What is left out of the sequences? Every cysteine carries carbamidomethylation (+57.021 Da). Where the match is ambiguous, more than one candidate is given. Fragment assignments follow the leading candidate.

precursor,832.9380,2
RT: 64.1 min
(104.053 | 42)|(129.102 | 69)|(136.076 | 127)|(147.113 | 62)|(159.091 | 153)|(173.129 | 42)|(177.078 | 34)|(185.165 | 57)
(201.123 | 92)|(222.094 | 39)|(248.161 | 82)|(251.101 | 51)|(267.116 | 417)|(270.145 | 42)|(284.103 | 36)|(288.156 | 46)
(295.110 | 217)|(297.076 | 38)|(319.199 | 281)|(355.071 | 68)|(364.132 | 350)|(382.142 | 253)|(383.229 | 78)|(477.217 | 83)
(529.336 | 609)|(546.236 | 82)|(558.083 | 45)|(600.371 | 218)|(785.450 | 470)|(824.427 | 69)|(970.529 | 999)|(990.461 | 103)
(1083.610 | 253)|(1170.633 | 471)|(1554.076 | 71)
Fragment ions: [(147.113, "y1 +K"), (248.161, "y2 +T"), (319.199, "y3 +A"), (529.336, "y5 +PI"), (600.371, "y6 +A"), (785.450, "y8 +GQ"), (970.529, "y10 +GQ"), (1083.610, "y11 +L"), (1170.633, "y12 +S"), (295.110, "b2 +MY"), (382.142, "b3 +S"), (129.102, "y1-H2O"), (364.132, "b3-H2O"), (477.217, "b4-H2O"), (267.116, "a2"), (824.427, "precursor-NH3++"), (173.129, "internal SL-CO"), (201.123, "internal SL"), (251.101, "internal YS"), (270.145, "internal SLS-H2O"), (288.156, "internal SLS"), (383.229, "internal PIAT"), (104.053, "imm(M)"), (136.076, "imm(Y)")]
Possible identities: {"MYSLSLGQGQAPIATK": 0.99}
Precursor mass error: +0.7 ppm; Matched intensity: 88%; Backbone bonds with an ion: 11 of 15; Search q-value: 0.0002; Precursor neutral mass: 1663.861 Da; Residues whose order the peaks leave open: M1-Y2, G7-Q8, G9-Q10, P12-I13

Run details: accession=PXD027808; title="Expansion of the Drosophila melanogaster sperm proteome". The sample is from Drosophila melanogaster. The sample: strain: w1118; material: sperm from seminal vesicles; time: 7 days old; medium: cornmeal medium. enzyme=trypsin. Analysis was carried out on Q Exactive.